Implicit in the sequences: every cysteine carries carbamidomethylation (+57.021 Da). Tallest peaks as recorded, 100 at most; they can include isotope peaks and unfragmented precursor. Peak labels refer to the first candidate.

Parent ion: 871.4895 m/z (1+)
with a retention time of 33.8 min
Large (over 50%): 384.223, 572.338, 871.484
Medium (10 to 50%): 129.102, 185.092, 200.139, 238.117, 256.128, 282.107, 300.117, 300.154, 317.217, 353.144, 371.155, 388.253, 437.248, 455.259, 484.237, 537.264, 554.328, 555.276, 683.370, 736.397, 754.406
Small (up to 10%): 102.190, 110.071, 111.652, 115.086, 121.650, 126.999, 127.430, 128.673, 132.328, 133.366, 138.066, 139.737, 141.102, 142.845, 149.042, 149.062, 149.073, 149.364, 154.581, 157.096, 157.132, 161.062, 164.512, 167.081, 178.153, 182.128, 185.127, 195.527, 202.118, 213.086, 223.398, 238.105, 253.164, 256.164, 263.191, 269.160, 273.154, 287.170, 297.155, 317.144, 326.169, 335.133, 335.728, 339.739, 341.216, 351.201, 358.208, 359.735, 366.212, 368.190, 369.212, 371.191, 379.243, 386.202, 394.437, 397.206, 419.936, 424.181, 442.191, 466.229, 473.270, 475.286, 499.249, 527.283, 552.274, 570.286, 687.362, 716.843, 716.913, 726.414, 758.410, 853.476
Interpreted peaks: 317.217 -> y3 +KAV, 388.253 -> y4 +A, 475.286 -> y5 +S, 572.338 -> y6 +P, 687.362 -> y7 +D, 185.127 -> b2 +LA, 300.154 -> b3 +D, 397.206 -> b4 +P, 484.237 -> b5 +S, 555.276 -> b6 +A, 683.370 -> b7 +K, 754.406 -> b8 +A, 554.328 -> y6-H2O, 466.229 -> b5-H2O, 537.264 -> b6-H2O, 736.397 -> b8-H2O, 157.132 -> a2, 369.212 -> a4, 527.283 -> a6, 726.414 -> a8, 853.476 -> parent-H2O, 871.484 -> parent, 238.117 -> int(PSA-H2O), 256.128 -> int(PSA), 269.160 -> int(SAK-H2O), 282.107 -> int(DPS-H2O), 287.170 -> int(SAK), 300.117 -> int(DPS), 358.208 -> int(SAKA), 371.155 -> int(ADPS), 384.223 -> int(PSAK), 455.259 -> int(PSAKA)
Possible peptides:
1. LADPSAKAV, confident
PTMs: none | Elemental formula: C38H66N10O13 | Calculated mass: 870.4811 Da | Matched intensity: 67% | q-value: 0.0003 | Observed mass: 870.482 Da | Order not shown by the fragments: L1-A2

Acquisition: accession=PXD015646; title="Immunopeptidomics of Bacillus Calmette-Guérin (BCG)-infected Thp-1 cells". The spectra come from peptides that were not subjected to protease digestion. What were the spectra measured on? Orbitrap Fusion Lumos.